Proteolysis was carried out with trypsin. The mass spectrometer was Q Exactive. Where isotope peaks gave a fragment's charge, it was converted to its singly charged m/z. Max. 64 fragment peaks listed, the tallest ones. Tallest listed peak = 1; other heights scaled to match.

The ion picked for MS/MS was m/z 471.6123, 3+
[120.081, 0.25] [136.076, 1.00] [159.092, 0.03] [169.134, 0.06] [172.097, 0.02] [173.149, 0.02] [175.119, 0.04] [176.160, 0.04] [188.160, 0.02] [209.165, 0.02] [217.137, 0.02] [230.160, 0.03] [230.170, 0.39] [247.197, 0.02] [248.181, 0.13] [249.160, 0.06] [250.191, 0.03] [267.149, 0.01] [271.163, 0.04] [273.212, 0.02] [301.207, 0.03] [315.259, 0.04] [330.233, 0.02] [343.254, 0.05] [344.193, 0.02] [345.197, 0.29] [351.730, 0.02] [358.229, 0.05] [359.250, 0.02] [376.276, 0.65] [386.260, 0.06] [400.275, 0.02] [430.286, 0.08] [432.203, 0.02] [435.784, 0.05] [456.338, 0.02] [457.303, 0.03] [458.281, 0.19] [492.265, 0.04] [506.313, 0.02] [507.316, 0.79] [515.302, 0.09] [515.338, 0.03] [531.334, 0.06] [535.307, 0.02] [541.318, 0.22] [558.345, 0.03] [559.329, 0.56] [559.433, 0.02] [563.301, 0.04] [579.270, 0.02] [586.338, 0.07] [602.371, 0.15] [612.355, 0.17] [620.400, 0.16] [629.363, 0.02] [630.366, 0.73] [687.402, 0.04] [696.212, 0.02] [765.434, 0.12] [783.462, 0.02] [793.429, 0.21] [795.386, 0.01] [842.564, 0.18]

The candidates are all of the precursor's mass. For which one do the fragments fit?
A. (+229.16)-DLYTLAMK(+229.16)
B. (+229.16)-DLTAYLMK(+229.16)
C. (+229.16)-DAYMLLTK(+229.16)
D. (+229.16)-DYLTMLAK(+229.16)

(B)
b and y ion matches: 4 for A, 9 for B, 2 for C and 2 for D.

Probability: 0.99
Ions assigned: 376.28 = y1; 507.32 = y2; 620.40 = y3; 783.46 = y4; 345.20 = b1; 458.28 = b2; 559.33 = b3; 630.37 = b4; 793.43 = b5; 359.25 = y1-NH3; 541.32 = b3-H2O; 612.36 = b4-H2O; 430.29 = a2; 531.33 = a3; 602.37 = a4; 765.43 = a5; 136.08 = imm Y; 230.17 = whole tag